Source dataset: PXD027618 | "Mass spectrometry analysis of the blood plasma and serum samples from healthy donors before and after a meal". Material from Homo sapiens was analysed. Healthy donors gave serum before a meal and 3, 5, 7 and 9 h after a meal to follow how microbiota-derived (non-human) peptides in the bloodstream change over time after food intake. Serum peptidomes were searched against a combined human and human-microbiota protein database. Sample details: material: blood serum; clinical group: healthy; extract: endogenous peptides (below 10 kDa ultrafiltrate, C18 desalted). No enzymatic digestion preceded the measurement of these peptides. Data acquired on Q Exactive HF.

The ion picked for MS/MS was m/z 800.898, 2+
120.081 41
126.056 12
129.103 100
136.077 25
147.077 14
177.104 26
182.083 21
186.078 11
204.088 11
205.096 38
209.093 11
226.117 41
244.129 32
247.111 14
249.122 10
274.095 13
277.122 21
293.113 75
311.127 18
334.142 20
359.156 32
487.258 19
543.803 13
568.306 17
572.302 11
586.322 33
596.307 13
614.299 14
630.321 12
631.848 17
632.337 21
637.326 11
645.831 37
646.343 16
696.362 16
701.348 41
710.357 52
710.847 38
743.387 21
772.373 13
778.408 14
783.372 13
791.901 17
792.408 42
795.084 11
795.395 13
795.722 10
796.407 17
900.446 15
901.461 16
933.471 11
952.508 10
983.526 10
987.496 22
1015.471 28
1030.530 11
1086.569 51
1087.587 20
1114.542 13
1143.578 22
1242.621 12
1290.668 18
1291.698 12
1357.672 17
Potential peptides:
  DKDKVDKSAVGFEY	0.99
Modifications: none
Calculated mass: 1599.7781 Da
Order not shown by the fragments: S8-A9
Annotation: 120.081 imm(F) | 136.077 imm(Y) | 177.104 internal GF-CO | 182.083 y1 | 205.096 internal GF | 226.117 b2-H2O | 244.129 b2 | 249.122 internal FE-CO | 277.122 internal FE | 293.113 y2-H2O | 311.127 y2 | 334.142 internal GFE | 359.156 b3 | 487.258 b4 | 543.803 b10²⁺ | 568.306 b5-H2O | 572.302 b11²⁺ | 586.322 b5 | 614.299 y5 | 637.326 b12-NH3²⁺ | 645.831 b12²⁺ | 646.343 b12²⁺ M+1 | 701.348 b6 | 710.357 b13²⁺ | 710.847 b13²⁺ M+1 | 743.387 y13²⁺ | 772.373 y7 | 791.901 parent-H2O²⁺ | 792.408 parent-NH3²⁺ | 900.446 y8 | 901.461 y8 M+1 | 987.496 b9 | 1015.471 y9 | 1086.569 b10 | 1087.587 b10 M+1 | 1114.542 y10 | 1143.578 b11 | 1242.621 y11 | 1290.668 b12 | 1357.672 y12